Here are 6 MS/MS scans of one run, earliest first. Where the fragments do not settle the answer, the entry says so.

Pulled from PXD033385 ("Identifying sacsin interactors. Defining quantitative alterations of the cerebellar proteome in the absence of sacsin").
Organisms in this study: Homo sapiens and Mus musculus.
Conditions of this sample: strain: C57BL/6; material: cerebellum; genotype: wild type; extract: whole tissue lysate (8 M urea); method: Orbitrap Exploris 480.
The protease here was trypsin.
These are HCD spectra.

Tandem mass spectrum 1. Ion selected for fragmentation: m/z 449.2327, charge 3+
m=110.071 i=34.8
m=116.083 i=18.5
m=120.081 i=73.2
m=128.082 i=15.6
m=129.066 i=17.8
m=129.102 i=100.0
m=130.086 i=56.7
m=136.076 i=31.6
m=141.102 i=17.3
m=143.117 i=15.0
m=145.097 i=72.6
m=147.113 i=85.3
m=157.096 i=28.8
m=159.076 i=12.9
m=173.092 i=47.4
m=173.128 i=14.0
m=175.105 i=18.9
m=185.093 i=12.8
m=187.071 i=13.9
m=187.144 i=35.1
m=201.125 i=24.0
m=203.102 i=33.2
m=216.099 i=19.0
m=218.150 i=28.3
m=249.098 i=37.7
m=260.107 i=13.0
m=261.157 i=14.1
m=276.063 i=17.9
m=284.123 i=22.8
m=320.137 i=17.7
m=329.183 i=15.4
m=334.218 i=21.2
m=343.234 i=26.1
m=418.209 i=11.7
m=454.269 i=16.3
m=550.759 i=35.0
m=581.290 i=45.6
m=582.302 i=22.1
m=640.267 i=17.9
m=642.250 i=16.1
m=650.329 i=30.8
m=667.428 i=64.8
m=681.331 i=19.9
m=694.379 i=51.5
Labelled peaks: no ion series assigned
Candidate: no peptide assigned

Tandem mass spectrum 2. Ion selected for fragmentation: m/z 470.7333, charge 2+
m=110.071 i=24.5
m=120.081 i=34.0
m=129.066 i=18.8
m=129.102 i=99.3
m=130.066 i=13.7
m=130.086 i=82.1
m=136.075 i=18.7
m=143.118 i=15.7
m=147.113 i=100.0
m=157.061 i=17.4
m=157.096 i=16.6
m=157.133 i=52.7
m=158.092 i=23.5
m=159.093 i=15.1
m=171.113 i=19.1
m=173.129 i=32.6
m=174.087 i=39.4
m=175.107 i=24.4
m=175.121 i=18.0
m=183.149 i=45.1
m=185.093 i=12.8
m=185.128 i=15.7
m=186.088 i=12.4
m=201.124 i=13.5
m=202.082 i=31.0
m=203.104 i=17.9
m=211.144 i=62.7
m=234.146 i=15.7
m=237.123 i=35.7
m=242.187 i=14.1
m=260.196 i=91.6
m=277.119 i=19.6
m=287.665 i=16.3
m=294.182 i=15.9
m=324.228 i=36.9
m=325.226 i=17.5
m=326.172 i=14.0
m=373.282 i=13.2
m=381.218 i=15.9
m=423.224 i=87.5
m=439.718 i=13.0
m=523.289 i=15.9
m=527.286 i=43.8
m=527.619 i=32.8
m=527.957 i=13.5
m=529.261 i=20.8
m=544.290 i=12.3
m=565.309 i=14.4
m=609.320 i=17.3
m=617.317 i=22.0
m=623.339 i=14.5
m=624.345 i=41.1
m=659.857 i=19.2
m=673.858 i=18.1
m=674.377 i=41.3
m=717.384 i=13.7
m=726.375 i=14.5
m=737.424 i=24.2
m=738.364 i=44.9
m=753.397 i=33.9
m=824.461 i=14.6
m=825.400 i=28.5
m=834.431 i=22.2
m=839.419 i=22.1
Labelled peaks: 147.113 -> y1; 294.182 -> y2; 381.218 -> y3; 609.320 -> y5; 738.364 -> y6; 839.419 -> y7; 203.104 -> b2; 129.102 -> y1-H2O; 130.086 -> y1-NH3; 185.093 -> b2-H2O; 175.107 -> a2; 120.081 -> immonium F
Candidate: TTEDLSFK
Confidence: 0.90
Alternatives: none

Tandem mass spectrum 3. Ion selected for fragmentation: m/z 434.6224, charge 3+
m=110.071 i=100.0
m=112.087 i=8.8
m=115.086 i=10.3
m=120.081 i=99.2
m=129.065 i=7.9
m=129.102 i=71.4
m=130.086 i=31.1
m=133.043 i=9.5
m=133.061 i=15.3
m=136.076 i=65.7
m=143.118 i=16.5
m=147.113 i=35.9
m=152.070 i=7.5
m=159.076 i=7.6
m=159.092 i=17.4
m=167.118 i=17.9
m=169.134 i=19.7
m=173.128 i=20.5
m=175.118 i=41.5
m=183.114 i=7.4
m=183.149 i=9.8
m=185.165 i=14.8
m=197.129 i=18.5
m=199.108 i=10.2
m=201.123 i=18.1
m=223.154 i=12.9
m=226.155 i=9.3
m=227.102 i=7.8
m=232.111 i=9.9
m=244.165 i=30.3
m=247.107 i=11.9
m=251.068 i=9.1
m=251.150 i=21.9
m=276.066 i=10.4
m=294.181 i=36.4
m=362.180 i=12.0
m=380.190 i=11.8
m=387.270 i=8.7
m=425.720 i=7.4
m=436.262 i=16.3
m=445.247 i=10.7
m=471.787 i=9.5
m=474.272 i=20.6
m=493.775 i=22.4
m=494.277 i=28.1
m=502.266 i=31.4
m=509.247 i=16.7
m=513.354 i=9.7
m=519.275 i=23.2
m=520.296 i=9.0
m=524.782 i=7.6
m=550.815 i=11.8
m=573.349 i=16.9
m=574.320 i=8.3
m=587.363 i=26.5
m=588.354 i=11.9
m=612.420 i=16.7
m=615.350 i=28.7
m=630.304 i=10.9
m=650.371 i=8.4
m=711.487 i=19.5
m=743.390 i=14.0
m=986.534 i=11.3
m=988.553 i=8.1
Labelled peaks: no ion series assigned
Candidate: not identified

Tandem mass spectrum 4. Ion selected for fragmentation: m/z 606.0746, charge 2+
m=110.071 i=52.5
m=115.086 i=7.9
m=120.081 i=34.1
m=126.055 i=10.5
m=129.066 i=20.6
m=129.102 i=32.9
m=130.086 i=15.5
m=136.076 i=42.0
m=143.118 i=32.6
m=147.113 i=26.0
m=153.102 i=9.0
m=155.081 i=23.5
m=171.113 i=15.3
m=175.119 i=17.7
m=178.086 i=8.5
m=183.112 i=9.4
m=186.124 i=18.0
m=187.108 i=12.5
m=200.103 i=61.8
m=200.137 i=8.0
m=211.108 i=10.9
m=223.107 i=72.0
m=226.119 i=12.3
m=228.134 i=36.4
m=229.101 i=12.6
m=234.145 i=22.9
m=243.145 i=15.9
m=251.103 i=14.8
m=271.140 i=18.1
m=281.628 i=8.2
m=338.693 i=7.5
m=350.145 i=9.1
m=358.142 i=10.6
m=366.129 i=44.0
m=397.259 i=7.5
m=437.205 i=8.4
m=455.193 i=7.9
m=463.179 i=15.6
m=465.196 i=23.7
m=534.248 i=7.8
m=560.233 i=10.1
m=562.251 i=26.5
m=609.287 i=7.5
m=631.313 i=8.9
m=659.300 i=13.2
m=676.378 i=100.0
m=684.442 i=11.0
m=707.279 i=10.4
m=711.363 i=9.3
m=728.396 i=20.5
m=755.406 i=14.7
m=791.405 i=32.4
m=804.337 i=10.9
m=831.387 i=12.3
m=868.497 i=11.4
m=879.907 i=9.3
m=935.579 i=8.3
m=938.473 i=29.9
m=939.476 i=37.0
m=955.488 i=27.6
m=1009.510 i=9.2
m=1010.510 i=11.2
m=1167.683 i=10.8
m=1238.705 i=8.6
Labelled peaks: no ion series assigned
Candidate: unidentified
Seems to contain ions of: SYDVPPPPMEPDHPFYSNISK/4 at m/z 605.03, with 147.113 -> y1; 234.145 -> y2; 251.103 -> b2; 366.129 -> b3; 465.196 -> b4; 562.251 -> b5; 659.300 -> b6; 711.363 -> y6; 955.488 -> y8

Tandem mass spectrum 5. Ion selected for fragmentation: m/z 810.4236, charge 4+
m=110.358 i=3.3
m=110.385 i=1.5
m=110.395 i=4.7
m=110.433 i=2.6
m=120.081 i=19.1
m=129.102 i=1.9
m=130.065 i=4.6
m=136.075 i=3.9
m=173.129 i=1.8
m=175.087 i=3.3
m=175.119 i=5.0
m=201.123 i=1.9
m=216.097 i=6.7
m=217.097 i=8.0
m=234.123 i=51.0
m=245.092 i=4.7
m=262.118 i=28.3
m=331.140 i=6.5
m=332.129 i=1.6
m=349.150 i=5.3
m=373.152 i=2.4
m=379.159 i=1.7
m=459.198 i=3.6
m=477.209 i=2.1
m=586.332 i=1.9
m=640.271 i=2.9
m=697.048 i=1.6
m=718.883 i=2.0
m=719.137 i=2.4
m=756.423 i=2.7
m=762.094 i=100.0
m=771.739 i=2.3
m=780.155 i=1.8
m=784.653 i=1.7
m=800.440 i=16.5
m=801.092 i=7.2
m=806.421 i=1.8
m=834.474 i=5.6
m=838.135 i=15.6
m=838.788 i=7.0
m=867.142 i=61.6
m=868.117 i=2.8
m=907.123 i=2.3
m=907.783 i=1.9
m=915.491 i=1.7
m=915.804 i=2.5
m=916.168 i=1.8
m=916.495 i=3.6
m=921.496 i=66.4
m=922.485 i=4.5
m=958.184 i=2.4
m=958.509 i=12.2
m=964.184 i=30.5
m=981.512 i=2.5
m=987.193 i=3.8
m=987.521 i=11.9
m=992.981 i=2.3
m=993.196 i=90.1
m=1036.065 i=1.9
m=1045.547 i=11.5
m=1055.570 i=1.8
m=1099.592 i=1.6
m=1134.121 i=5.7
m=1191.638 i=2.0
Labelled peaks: 175.119 -> y1; 586.332 -> y5; 834.474 -> y14++; 762.094 -> y19+++; 800.440 -> y20+++; 838.135 -> y21+++; 867.142 -> y22+++; 921.496 -> y23+++; 964.184 -> y24+++; 993.196 -> y25+++; 262.118 -> b2; 349.150 -> b3; 477.209 -> b4; 640.271 -> b5; 1099.592 -> y9-NH3; 1036.065 -> y17-NH3++; 1134.121 -> y19-NH3++; 1191.638 -> y20-NH3++; 245.092 -> b2-NH3; 331.140 -> b3-H2O; 332.129 -> b3-NH3; 459.198 -> b4-H2O; 234.123 -> a2; 173.129 -> int. SI-CO; 201.123 -> int. SI; 216.097 -> int. SQ; 379.159 -> int. SQY; 120.081 -> immonium F; 136.075 -> immonium Y
Candidate: NFSQYSIDPVTRYPNININFLRPSQVR
Confidence: 0.90
Alternatives: none

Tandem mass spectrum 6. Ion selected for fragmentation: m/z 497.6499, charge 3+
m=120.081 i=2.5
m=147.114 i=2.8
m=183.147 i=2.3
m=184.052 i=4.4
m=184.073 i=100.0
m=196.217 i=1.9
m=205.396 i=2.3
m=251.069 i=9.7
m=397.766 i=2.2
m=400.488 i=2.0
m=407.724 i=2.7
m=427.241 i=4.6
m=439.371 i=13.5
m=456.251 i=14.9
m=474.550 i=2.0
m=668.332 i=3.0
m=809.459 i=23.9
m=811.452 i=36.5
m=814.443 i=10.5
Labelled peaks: no ion series assigned
Candidate: no confident match